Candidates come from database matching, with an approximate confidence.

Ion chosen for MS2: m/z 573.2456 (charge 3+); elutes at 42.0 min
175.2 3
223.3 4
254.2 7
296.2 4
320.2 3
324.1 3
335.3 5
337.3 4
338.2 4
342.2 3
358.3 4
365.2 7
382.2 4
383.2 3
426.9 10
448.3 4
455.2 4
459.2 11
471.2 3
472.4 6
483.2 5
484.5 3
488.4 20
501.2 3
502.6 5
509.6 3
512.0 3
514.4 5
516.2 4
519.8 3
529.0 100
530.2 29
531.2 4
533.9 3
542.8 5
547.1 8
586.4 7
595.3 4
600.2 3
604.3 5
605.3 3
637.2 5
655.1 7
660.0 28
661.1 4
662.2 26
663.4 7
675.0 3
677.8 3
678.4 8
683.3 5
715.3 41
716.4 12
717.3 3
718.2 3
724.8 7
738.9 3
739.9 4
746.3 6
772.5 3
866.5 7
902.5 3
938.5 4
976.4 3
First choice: (fo)-NEKFDFGHWGHC(cam)R
Match confidence: fairly confident
Modifications: formylation on the N-terminus and carbamidomethylation on C12; Formula: C76H100N24O21S; Calculated mass: 1716.7216 Da; Observed mass: 1716.715 Da; Order taken from the database: N1-K3, F4-D5, F6-G7, W9-G10, H11-C12
Fragment matches: 175.2: y1 | 382.2: b3-H2O | 426.9: y6^2+ | 472.4: y3 | 529.0: y8^2+ or y4 | 660.0: y10^2+ | 662.2: b5 | 715.3: y5 | 716.4: y5 iso1

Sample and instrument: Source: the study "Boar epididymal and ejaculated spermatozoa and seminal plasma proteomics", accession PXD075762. The origin of the sample is Sus scrofa domesticus. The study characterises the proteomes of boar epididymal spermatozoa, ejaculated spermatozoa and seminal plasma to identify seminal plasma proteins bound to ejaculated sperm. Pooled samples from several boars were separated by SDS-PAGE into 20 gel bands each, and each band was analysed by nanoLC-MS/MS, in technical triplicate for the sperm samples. Sample details: strain: Pietrain; material: ejaculated spermatozoa; health: mature fertile; fraction: gel band 19; extract: SDS extraction, SDS-PAGE in-gel tryptic digest. Proteolysis: trypsin. Spectra were acquired by CID fragmentation; the instrument was LTQ Orbitrap Velos. Fragments were measured at unit resolution, so match them within 0.5 m/z.